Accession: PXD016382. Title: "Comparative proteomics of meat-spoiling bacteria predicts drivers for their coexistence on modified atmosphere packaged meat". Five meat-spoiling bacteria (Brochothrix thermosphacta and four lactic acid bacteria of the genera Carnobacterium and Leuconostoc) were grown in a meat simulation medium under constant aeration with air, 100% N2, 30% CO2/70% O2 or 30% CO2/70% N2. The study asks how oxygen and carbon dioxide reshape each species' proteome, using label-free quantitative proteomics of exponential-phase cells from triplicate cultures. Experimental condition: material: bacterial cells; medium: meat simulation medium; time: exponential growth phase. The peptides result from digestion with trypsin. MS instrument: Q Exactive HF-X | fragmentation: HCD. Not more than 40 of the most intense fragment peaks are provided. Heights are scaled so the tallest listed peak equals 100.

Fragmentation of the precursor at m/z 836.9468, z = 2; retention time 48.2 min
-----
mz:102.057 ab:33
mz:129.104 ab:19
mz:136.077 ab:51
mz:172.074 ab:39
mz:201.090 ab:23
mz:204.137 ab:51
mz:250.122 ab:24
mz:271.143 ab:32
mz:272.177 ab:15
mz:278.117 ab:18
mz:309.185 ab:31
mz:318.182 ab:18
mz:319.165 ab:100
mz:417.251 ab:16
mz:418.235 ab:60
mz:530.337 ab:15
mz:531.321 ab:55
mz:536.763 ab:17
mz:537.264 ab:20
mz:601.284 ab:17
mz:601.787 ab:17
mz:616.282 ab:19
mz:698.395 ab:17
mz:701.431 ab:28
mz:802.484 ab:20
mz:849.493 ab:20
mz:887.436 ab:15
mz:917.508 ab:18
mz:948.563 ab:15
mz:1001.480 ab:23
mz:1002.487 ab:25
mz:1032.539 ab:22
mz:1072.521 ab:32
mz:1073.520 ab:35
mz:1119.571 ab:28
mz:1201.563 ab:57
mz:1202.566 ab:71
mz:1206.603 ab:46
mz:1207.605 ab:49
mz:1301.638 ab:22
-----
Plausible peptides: {"NYFGDKVYTTVIPR": "90%"}
Modifications: none; Elemental formula: C78H117N19O22; Error: +10.2 ppm; Explained intensity: 13%; Bond coverage: 4 of 13; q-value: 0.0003; Measured neutral mass: 1671.879 Da
Assigned peaks: 272.177 [y2], 849.493 [y7], 948.563 [y8], 698.395 [y12(2+)], 278.117 [b2], 250.122 [a2], 136.077 [imm Y]